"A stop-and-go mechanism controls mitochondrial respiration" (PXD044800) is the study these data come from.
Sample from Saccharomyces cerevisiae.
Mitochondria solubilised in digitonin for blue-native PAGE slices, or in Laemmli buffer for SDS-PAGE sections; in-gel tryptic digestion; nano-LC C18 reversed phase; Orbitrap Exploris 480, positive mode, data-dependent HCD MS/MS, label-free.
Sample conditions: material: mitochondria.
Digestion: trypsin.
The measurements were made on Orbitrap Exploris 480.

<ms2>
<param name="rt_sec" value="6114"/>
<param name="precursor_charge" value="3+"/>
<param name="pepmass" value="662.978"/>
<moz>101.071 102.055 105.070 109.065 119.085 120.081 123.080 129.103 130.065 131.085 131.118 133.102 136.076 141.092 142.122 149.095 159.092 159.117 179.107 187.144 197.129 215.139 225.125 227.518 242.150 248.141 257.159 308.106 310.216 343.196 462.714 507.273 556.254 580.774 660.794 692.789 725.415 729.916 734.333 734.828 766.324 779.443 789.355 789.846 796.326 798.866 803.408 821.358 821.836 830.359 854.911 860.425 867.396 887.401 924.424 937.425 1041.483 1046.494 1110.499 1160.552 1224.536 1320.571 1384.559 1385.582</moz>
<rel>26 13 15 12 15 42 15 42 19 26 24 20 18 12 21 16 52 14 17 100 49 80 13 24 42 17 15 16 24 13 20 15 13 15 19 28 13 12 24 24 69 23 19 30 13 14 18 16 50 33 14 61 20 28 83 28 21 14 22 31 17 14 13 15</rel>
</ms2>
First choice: ITLQFC(+57.02)NWGGSSEGM(+15.99)RK
Confidence: 99%
Next best: -
Monoisotopic mass: 1985.9088 Da
Cleavages seen: 10 of 16
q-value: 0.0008
Protein match: Large ribosomal subunit protein mL43 (MRPL51, Q06090)
Protein positions: 26-42
Organism: Saccharomyces cerevisiae
Measured neutral mass: 1985.912 Da
Residues whose order the peaks leave open: G10-E13, G14-K17
Ions assigned: [(507.273, "y4"), (867.396, "y8"), (924.424, "y9"), (462.714, "y9++"), (1110.499, "y10"), (1224.536, "y11"), (1384.559, "y12"), (692.789, "y12++"), (766.324, "y13++"), (830.359, "y14++"), (937.425, "y16++"), (215.139, "b2"), (129.103, "y1-H2O"), (860.425, "y9-CH4SO"), (1320.571, "y12-CH4SO"), (660.794, "y12-CH4SO++"), (821.358, "y14-H2O++"), (821.836, "y14-NH3++"), (197.129, "b2-H2O"), (310.216, "b3-H2O"), (1046.494, "b8-NH3"), (187.144, "a2"), (242.150, "int(LQ)"), (308.106, "int(FC(+57.02))"), (343.196, "int(TLQ)"), (101.071, "immonium Q"), (102.055, "immonium E"), (120.081, "immonium F"), (159.092, "immonium W")]